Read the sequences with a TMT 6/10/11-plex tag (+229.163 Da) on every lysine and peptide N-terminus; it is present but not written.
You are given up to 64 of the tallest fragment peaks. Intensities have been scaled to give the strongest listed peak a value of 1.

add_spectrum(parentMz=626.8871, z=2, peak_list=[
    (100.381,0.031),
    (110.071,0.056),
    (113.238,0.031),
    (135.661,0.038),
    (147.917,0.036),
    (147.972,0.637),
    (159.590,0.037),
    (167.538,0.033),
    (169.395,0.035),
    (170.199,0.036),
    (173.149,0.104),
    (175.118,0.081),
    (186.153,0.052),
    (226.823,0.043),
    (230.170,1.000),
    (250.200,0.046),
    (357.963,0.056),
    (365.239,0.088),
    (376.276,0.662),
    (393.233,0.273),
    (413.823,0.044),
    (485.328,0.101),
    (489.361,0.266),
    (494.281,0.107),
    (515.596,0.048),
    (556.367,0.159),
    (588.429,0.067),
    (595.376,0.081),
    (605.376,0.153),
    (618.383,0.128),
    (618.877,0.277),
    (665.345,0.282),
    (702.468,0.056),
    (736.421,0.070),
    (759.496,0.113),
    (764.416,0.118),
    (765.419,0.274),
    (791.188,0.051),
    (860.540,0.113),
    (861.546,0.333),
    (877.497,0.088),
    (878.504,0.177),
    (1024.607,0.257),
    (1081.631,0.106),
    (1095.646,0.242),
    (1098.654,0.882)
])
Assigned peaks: 230.170 -> whole tag | 365.239 -> a1 | 376.276 -> y1 | 393.233 -> b1 | 489.361 -> y2 | 494.281 -> b2 | 588.429 -> y3 | 665.345 -> b4 | 702.468 -> y4 | 736.421 -> a5 | 759.496 -> y5 | 764.416 -> b5 | 860.540 -> y6 | 877.497 -> b6
Interpretation: YTGNVIK 0.99
Elemental formula: C52[13C]8H99N11[15N]2O15
Calculated mass: 1251.7593 Da
Explained intensity: 41%
Cleavages seen: 6 of 6
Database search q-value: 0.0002
Precursor neutral mass: 1251.760 Da
Residues the ladder does not order: none

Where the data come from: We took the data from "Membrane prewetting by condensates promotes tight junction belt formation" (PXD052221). The sample is from Canis lupus familiaris. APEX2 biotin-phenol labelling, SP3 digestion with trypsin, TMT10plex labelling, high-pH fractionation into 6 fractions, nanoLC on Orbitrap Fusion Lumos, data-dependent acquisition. Recorded for this sample: strain: MDCK-II. Enzymatic digestion was performed using trypsin. The instrument in this experiment was Orbitrap Fusion Lumos.